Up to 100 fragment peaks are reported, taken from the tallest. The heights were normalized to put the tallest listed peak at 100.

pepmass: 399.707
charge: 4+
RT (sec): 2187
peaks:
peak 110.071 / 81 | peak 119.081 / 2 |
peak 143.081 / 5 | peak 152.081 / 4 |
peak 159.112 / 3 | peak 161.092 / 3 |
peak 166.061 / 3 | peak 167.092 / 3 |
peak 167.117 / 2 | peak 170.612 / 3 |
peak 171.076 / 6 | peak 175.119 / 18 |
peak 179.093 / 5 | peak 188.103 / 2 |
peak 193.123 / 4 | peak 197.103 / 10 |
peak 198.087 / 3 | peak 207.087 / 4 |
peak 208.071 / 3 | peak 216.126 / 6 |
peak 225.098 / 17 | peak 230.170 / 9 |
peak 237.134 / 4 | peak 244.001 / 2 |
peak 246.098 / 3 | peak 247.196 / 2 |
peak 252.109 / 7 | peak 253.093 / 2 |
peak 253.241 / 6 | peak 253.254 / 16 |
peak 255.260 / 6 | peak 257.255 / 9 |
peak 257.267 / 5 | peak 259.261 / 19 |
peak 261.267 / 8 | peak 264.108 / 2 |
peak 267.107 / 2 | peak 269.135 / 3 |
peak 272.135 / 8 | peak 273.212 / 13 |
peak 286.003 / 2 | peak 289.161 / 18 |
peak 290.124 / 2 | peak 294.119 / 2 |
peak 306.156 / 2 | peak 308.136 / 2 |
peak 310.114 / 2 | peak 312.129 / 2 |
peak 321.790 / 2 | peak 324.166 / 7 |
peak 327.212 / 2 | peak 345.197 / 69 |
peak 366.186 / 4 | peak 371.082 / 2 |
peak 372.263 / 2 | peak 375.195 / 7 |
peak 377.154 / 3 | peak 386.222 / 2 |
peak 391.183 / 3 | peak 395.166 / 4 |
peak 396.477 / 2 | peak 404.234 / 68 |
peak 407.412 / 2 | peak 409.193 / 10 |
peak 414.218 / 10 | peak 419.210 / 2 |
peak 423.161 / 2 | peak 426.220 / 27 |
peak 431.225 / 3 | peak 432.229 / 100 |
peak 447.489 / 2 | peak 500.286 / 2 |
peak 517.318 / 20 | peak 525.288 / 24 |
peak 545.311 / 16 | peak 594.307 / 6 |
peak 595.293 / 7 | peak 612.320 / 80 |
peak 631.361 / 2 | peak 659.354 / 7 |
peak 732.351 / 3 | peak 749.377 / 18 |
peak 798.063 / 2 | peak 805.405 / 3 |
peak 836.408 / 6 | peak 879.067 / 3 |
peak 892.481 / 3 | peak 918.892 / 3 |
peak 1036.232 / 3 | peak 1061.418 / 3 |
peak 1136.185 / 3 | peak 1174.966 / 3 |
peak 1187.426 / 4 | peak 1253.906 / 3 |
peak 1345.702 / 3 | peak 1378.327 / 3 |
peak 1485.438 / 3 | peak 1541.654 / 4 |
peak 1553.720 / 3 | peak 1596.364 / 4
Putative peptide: (+229.16)-DSLNTSHSVHNR, very high
PTMs: a TMT 6/10/11-plex tag on the N-terminus
Chemical formula: C62[13C]4H107N22[15N]O23
Monoisotopic mass: 1594.8015 Da
Cleavages seen: 11 of 11
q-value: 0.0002
Protein: DNA replication licensing factor MCM7 (MCM7, A0A8B6GN57)
Organism: Mytilus galloprovincialis
Observed mass: 1594.799 Da
Order taken from the database: none
Peak labels:
y(1)+ 175.119
y(2)+ 289.161
y(3)+ 426.220
y(4)+ 525.288
y(5)+ 612.320
y(6)+ 749.377
y(6)++ 375.195
y(7)+ 836.408
b(1)+ 345.197
b(2)+ 432.229
b(3)+ 545.311
b(4)+ 659.354
y(2)-NH3+ 272.135
y(3)-NH3+ 409.193
y(5)-H2O+ 594.307
y(5)-NH3+ 595.293
y(6)-NH3+ 732.351
y(6)-H2O++ 366.186
b(2)-H2O+ 414.218
a(2)+ 404.234
a(3)+ 517.318
a(4)+ 631.361
internal SH-CO 197.103
internal SH-H2O 207.087
internal SH 225.098
internal VH 237.134
internal HN 252.109
internal SHS-H2O 294.119
internal HSV-H2O 306.156
internal SHS 312.129
internal HSV 324.166
immonium H 110.071
whole tag 230.170

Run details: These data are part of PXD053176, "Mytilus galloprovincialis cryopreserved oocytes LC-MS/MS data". The biological material was derived from Mytilus galloprovincialis. The sample: material: oocytes; multiplexed conditions: seawater control, DMSO 1.5 M, ethylene glycol 1.5 M, each cryoprotectant with flash freezing or monitored slow freezing; fraction: 5. Proteolytic enzyme: trypsin. Instrument: LTQ Orbitrap Elite.